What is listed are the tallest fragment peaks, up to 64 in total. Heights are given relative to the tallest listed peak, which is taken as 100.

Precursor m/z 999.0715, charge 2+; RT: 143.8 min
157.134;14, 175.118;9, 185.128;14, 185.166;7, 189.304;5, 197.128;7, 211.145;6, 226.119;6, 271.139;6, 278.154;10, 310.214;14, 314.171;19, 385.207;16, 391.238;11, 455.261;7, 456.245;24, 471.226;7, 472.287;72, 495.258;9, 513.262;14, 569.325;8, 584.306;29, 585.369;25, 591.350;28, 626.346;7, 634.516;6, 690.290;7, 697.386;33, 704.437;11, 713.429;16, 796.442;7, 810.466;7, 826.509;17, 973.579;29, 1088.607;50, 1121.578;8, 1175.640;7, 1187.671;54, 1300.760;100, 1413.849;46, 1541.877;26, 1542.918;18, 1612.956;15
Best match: ALEAAQIIVDFLQLPLSR
Chance of being right: 99%
Molecular formula: C92H153N23O26
Error: -3.6 ppm
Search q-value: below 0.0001
From protein: Pseudouridine-5'-phosphatase (Pudp, G3HJM4)
Position in protein: 55-72
Taxon: Cricetulus griseus
Observed mass: 1996.128 Da
Order not fixed by the main ion series: A1-L2, P15-S17
Annotated peaks: 175.118 y1 +R; 472.287 y4 +PLS; 585.369 y5 +L; 713.429 y6 +Q; 826.509 y7 +L; 973.579 y8 +F; 1088.607 y9 +D; 1187.671 y10 +V; 1300.760 y11 +I; 1413.849 y12 +I; 185.128 b2 +AL; 314.171 b3 +E; 385.207 b4 +A; 456.245 b5 +A; 584.306 b6 +Q; 697.386 b7 +I; 810.466 b8 +I; 455.261 y4-NH3; 157.134 a2; 211.145 int LP; 271.139 int AAQ

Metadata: The analysed material came from Cricetulus griseus. The sample: strain: CHO-K1 (monoclonal antibody producing); material: cells; medium: SFM-II; treatment: temperature shift to 31 °C. The sample was digested using trypsin. Run on Orbitrap Eclipse, fragmented with HCD.